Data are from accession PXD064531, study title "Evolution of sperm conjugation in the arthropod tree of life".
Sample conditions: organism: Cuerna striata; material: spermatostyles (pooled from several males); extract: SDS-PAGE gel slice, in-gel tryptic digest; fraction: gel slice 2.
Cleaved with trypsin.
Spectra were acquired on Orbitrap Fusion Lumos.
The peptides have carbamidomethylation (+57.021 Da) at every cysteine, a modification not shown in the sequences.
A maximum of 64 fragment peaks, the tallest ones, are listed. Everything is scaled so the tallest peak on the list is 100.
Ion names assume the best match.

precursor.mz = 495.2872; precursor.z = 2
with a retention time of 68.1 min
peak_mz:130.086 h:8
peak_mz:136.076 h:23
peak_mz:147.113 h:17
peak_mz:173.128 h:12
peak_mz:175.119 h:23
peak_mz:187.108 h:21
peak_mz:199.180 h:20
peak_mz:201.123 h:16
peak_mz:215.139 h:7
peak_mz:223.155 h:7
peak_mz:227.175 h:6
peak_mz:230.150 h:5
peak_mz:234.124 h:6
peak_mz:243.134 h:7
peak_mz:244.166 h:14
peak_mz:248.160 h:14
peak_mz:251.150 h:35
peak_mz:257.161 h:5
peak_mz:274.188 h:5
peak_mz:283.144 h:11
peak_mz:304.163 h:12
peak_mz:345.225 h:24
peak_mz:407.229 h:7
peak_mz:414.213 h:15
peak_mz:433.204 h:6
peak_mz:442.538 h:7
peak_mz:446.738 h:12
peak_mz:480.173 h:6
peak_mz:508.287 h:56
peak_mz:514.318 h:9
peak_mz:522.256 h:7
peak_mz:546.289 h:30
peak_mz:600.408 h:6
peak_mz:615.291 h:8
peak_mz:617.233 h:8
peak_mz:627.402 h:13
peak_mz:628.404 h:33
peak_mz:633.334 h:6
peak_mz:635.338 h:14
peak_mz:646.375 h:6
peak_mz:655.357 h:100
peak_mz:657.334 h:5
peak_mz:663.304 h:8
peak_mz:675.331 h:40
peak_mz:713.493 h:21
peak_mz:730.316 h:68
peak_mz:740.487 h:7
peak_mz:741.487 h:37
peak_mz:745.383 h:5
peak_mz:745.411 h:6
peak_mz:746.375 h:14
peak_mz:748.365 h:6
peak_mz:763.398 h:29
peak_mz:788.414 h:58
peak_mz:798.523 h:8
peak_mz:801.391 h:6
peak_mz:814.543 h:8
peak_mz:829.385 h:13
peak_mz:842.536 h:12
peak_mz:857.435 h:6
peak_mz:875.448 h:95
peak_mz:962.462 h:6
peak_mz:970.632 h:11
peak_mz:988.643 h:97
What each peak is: 147.113 [y1], 244.166 [y2], 407.229 [y3], 522.256 [y4], 635.338 [y5], 763.398 [y6], 227.175 [b2], 130.086 [y1-NH3], 745.383 [y6-H2O], 746.375 [y6-NH3], 199.180 [a2], 136.076 [Y immonium]
Best hit: ILQLDYPK [90%]
Precursor mass error: +0.5 ppm | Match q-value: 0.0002 | Measured neutral mass: 988.560 Da | Stretches of unproven order: none
Likely interfering peptide: LHYSNDVFYAVR, charge 3, m/z 495.25; its peaks: 175.119 [y1], 251.150 [b2], 274.188 [y2], 345.225 [y3], 414.213 [b3], 508.287 [y4], 615.291 [b5], 655.357 [y5], 730.316 [b6], 829.385 [b7]